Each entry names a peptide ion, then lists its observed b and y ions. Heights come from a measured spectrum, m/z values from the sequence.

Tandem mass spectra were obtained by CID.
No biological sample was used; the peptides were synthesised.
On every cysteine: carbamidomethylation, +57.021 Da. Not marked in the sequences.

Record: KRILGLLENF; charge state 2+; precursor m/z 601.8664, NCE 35
511.371; 100 "b4"
519.327; 96 "b9²⁺"
923.604; 96 "b8"
794.561; 81 "b7"
681.477; 69 "b6"
462.305; 35 "b8²⁺"
280.129; 33 "y2"
398.287; 18 "b3"
522.256; 18 "y4"
1074.631; 10 "y9"
568.393; 9 "b5"
285.203; 8 "b2"
409.172; 8 "y3"
1037.647; 8 "b9"
692.361; 7 "y6"
284.700; 6 "b5²⁺"
805.445; 5 "y7"
537.819; 4 "y9²⁺"
918.529; 4 "y8"
341.242; 2 "b6²⁺"
635.340; 2 "y5"

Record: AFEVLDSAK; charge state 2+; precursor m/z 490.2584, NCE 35
761.404; 100 "y7"
632.361; 42 "y6"
219.113; 36 "b2"
533.293; 31 "y5"
420.209; 21 "y4"
762.367; 20 "b7"
447.224; 19 "b4"
348.155; 18 "b3"
560.308; 13 "b5"
454.740; 8 "y8²⁺"
305.182; 6 "y3"
675.335; 4 "b6"
381.206; 3 "y7²⁺"
833.404; 2 "b8"

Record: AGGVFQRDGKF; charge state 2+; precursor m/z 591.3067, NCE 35
831.411; 100 "b8"
897.458; 67 "y7"
508.767; 55 "b10²⁺"
888.432; 39 "b9"
351.203; 32 "y3"
750.389; 29 "y6"
527.277; 26 "y9²⁺"
555.788; 21 "y10²⁺"
285.156; 19 "b4"
622.331; 19 "y5"
716.384; 18 "b7"
449.233; 16 "y7²⁺"
186.087; 14 "b3"
560.283; 12 "b6"
432.224; 11 "b5"
498.767; 11 "y8²⁺"
466.230; 8 "y4"
444.720; 6 "b9²⁺"
1016.527; 6 "b10"
358.696; 5 "b7²⁺"
416.209; 5 "b8²⁺"
294.181; 4 "y2"
375.698; 1 "y6²⁺"
1053.548; 1 "y9"

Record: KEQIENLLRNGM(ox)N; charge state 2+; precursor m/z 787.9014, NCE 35
833.430; 100 "y7"
1076.515; 69 "y9"
855.457; 49 "b7"
723.854; 48 "y12²⁺"
1189.599; 26 "y10"
607.262; 23 "y5"
628.330; 18 "b5"
1446.701; 16 "y12"
1317.658; 14 "y11"
1124.642; 13 "b9"
947.473; 11 "y8"
720.346; 10 "y6"
538.761; 9 "y9²⁺"
386.203; 8 "b3"
968.541; 8 "b8"
742.373; 7 "b6"
258.145; 5 "b2"
280.096; 5 "y2"
499.287; 5 "b4"
451.161; 4 "y4"
474.240; 4 "y8²⁺"
648.357; 4 "b11²⁺"
721.875; 4 "b12²⁺"
1442.742; 4 "b12"
337.118; 3 "y3"
484.774; 3 "b8²⁺"
562.825; 3 "b9²⁺"
595.303; 3 "y10²⁺"
659.333; 3 "y11²⁺"
1238.685; 2 "b10"
1295.707; 2 "b11"
360.677; 1 "y6²⁺"
371.690; 1 "b6²⁺"
417.219; 1 "y7²⁺"
619.846; 1 "b10²⁺"

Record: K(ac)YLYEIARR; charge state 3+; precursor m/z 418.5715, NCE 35
460.769; 100 "y7²⁺"
542.301; 53 "y8²⁺"
404.227; 21 "y6²⁺"
258.174; 8 "y4²⁺"
334.176; 8 "b2"
447.260; 4 "b3"
175.119; 2 "y1"
322.696; 2 "y5²⁺"
402.257; 1 "y3"
739.366; 1 "b5"

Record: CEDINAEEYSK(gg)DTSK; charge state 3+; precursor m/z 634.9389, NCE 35
807.368; 100 "y13²⁺"
779.389; 72 "y6"
693.313; 53 "y11²⁺"
471.730; 39 "y7²⁺"
942.453; 38 "y7"
692.357; 32 "y5"
961.357; 27 "b8"
450.219; 26 "y4"
703.272; 21 "b6"
405.107; 20 "b3"
1071.495; 20 "y8"
518.192; 19 "b4"
749.855; 18 "y12²⁺"
335.193; 15 "y3"
536.251; 14 "y8²⁺"
832.314; 14 "b7"
290.081; 13 "b2"
390.198; 12 "y6²⁺"
600.773; 11 "y9²⁺"
784.812; 10 "b12²⁺"
871.889; 9 "y14²⁺"
878.852; 9 "b14²⁺"
234.145; 7 "y2"
727.299; 4 "b11²⁺"
835.336; 4 "b13²⁺"
1124.420; 4 "b9"
1200.538; 4 "y9"
346.682; 2 "y5²⁺"

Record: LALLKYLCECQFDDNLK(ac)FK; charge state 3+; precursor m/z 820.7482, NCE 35
921.468; 100 "y7"
1068.536; 81 "y8"
1084.032; 76 "b17²⁺"
806.441; 69 "y6"
770.389; 63 "b12²⁺"
1157.566; 60 "b18²⁺"
1138.558; 57 "y17²⁺"
464.287; 39 "y3"
691.414; 34 "y5"
1104.612; 34 "b9"
1025.474; 33 "y15²⁺"
975.570; 31 "b8"
961.427; 30 "y14²⁺"
696.854; 29 "b11²⁺"
998.979; 29 "b16²⁺"
702.455; 28 "b6"
294.181; 27 "y2"
885.415; 25 "b14²⁺"
1082.016; 23 "y16²⁺"
743.338; 22 "y11²⁺"
577.371; 19 "y4"
632.825; 19 "b10²⁺"
879.895; 19 "y13²⁺"
411.297; 18 "b4"
942.437; 18 "b15²⁺"
539.392; 17 "b5"
678.816; 17 "y10²⁺"
1196.595; 17 "y9"
1264.643; 14 "b10"
598.801; 12 "y9²⁺"
351.731; 11 "b6²⁺"
534.772; 11 "y8²⁺"
1392.701; 11 "b11"
298.213; 9 "b3"
552.810; 9 "b9²⁺"
1174.077; 9 "y18²⁺"
1356.625; 9 "y10"
461.237; 7 "y7²⁺"
488.288; 6 "b8²⁺"
815.539; 6 "b7"
289.189; 3 "y4²⁺"
403.724; 3 "y6²⁺"
408.273; 3 "b7²⁺"
827.902; 2 "b13²⁺"
1485.668; 2 "y11"
346.211; 1 "y5²⁺"

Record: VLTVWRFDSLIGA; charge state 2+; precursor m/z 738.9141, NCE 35
665.880; 100 "b11²⁺"
609.338; 71 "b10²⁺"
1217.668; 67 "b10"
694.390; 33 "b12²⁺"
1017.552; 17 "b8"
1064.552; 13 "y9"
1104.584; 9 "b9"
755.456; 8 "b6"
260.160; 6 "y3"
878.473; 6 "y8"
1264.668; 6 "y11"
460.277; 5 "y5"
552.795; 5 "b9²⁺"
722.372; 5 "y7"
902.525; 5 "b7"
632.838; 4 "y11²⁺"
1330.752; 4 "b11"
314.207; 3 "b3"
1163.621; 3 "y10"
373.245; 2 "y4"
413.276; 2 "b4"
575.304; 2 "y6"
599.355; 2 "b5"
509.279; 1 "b8²⁺"

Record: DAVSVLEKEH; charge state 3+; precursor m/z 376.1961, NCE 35
470.759; 100 "y8²⁺"
421.224; 31 "y7²⁺"
421.735; 16 "b8²⁺"
187.071; 12 "b2"
156.077; 4 "y1"
286.140; 3 "b3"
328.174; 2 "y5²⁺"
506.277; 2 "y9²⁺"
486.256; 1 "b9²⁺"
542.257; 1 "y4"

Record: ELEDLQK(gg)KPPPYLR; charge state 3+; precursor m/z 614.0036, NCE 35
742.425; 100 "y6"
371.716; 92 "y6²⁺"
799.438; 76 "y12²⁺"
734.917; 65 "y11²⁺"
556.832; 60 "y8²⁺"
677.404; 50 "y10²⁺"
372.177; 49 "b3"
645.372; 33 "y5"
620.862; 28 "y9²⁺"
435.763; 25 "y7²⁺"
548.319; 17 "y4"
549.793; 16 "b8²⁺"
646.846; 16 "b10²⁺"
323.190; 15 "y5²⁺"
598.320; 11 "b9²⁺"
600.288; 10 "b5"
728.346; 5 "b6"
855.981; 5 "y13²⁺"
870.520; 5 "y7"
243.134; 4 "b2"
1098.579; 4 "b8"
487.203; 3 "b4"
970.484; 3 "b7"
274.663; 2 "y4²⁺"
451.266; 2 "y3"
485.746; 2 "b7²⁺"
226.137; 1 "y3²⁺"
288.203; 1 "y2"
833.446; 1 "b13²⁺"

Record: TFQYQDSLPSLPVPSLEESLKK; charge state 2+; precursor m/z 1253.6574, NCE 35
1523.868; 100 "y14"
1226.699; 67 "y11"
1030.578; 45 "y9"
983.447; 12 "b8"
1723.984; 12 "y16"
984.038; 10 "y18²⁺"
1080.500; 7 "b9"
1339.783; 7 "y12"
1129.646; 6 "y10"
1377.668; 6 "b12"
783.331; 5 "b6"
1065.570; 5 "y19²⁺"
1280.616; 5 "b11"
1426.815; 5 "y13"
1476.737; 5 "b13"
1636.952; 5 "y15"
1839.011; 4 "y17"
540.245; 3 "b4"
604.366; 3 "y5"
733.409; 3 "y6"
920.009; 3 "y17²⁺"
475.324; 2 "y4"
668.304; 2 "b5"
818.980; 2 "y15²⁺"
862.496; 2 "y16²⁺"
870.363; 2 "b7"
933.525; 2 "y8"
1167.532; 2 "b10"
1180.605; 2 "b21²⁺"
1203.134; 2 "y21²⁺"
846.493; 1 "y7"

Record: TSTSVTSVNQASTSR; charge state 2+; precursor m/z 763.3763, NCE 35
1050.517; 100 "y10"
949.470; 53 "y9"
450.231; 27 "y4"
862.438; 25 "y8"
521.268; 22 "y5"
669.336; 13 "y13²⁺"
649.326; 12 "y6"
363.199; 10 "y3"
1076.522; 9 "b11"
1149.586; 9 "y11"
476.235; 7 "b5"
1005.485; 7 "b10"
1236.618; 6 "y12"
577.283; 5 "b6"
1163.554; 4 "b12"
262.151; 3 "y2"
575.297; 3 "y11²⁺"
877.426; 3 "b9"
377.167; 2 "b4"
525.762; 2 "y10²⁺"
664.315; 2 "b7"
618.813; 1 "y12²⁺"
1264.602; 1 "b13"
1351.634; 1 "b14"

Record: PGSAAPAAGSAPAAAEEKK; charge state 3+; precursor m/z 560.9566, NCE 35
422.232; 100 "y8²⁺"
843.457; 71 "y8"
649.341; 67 "y14²⁺"
684.859; 62 "y15²⁺"
763.894; 28 "y17²⁺"
384.188; 25 "b5"
792.405; 25 "y18²⁺"
838.405; 23 "b11"
720.378; 20 "y16²⁺"
675.367; 18 "y6"
767.368; 16 "b10"
604.330; 15 "y5"
529.777; 14 "y11²⁺"
275.208; 11 "y2"
457.751; 11 "y9²⁺"
746.404; 11 "y7"
533.293; 10 "y4"
552.278; 10 "b7"
623.315; 10 "b8"
680.336; 8 "b9"
313.151; 7 "b4"
242.114; 5 "b3"
404.250; 5 "y3"
501.267; 5 "y10²⁺"
338.187; 3 "y6²⁺"
481.241; 3 "b6"
565.296; 3 "y12²⁺"
914.494; 3 "y9"
1058.548; 3 "y11"
600.815; 2 "y13²⁺"
1001.526; 2 "y10"
1006.495; 2 "b13"
1077.532; 2 "b14"
267.150; 1 "y4²⁺"
302.669; 1 "y5²⁺"
373.706; 1 "y7²⁺"
1148.569; 1 "b15"